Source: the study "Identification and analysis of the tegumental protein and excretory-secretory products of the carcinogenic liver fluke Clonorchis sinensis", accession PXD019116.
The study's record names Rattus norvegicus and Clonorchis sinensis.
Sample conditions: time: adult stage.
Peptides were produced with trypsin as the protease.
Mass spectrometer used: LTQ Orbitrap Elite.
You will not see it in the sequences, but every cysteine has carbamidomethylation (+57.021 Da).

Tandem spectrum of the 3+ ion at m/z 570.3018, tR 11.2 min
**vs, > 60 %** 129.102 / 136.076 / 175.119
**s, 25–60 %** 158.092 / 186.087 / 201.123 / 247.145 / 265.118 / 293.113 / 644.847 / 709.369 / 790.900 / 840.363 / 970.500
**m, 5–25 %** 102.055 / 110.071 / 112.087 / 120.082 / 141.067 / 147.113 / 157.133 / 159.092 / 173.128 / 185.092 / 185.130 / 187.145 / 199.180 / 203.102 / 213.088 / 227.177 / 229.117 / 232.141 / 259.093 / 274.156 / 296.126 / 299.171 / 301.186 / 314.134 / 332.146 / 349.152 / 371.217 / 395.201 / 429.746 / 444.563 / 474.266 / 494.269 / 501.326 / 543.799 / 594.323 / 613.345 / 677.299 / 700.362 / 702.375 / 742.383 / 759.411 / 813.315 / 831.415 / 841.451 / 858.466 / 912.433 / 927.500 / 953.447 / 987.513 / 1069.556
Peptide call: KYETTVEVEELGRR [confident]
Elemental formula: C73H121N21O26; Precursor mass error: +2.6 ppm; Explained intensity: 43%
Explained peaks:
102.06,E immonium
112.09,R-17 immonium
136.08,Y immonium
158.09,y1-17
175.12,y1
274.16,b2-18
314.13,internal ETT-18
332.15,internal ETT
371.22,y3-17
429.75,y7(2+)
494.27,y8(2+)
501.33,y4
543.80,y9(2+)
594.32,y10(2+)
613.35,y5-17
644.85,y11(2+)
700.36,y12-18(2+)
709.37,y12(2+)
742.38,y6-17
759.41,y6
790.90,y13(2+)
841.45,y7-17
970.50,y8-17
987.51,y8
1069.56,y9-17